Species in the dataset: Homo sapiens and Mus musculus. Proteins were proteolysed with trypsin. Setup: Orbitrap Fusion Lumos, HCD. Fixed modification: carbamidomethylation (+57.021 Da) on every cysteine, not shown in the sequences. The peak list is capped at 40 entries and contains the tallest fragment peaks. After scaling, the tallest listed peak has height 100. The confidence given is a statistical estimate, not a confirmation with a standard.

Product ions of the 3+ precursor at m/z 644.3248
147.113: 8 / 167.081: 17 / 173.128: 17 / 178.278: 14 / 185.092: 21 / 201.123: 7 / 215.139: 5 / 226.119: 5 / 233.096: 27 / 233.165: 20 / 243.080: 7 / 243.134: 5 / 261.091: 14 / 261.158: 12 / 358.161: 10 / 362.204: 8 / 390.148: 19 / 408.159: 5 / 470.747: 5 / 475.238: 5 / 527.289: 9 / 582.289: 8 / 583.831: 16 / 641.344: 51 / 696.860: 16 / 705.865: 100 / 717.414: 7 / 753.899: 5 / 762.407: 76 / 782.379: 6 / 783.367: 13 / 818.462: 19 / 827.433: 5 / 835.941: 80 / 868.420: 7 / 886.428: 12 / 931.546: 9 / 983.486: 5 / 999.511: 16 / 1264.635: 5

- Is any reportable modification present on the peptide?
  None to report.

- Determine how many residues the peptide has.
  Residue count: 16.

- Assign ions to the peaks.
  y1 147.11 | y2 261.16 | y3 362.20 | y5 582.29 | y8^2+ 470.75 | y9^2+ 527.29 | y10^2+ 583.83 | y11^2+ 641.34 | y12^2+ 705.87 | y13^2+ 762.41 | y14^2+ 835.94 | b2 261.09 | b3 408.16 | y12-18^2+ 696.86 | y13-17^2+ 753.90 | y14-17^2+ 827.43 | b2-18 243.08 | b3-18 390.15 | a2 233.10 | LE-28 internal 215.14 | LE internal 243.13 | LED internal 358.16

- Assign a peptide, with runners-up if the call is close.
  EMFLEDILRTTGYTNK
How sure: 99%
Runners-up: none

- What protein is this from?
  3'-5' RNA helicase YTHDC2 (YTHDC2, Q9H6S0, Homo sapiens), residues 377 to 392 (other genes whose proteins hold it: 1).

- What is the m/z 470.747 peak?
  The peak at m/z 470.747 is the ion y8^2+, which here means the last 8 residues (RTTGYTNK), charge 2+.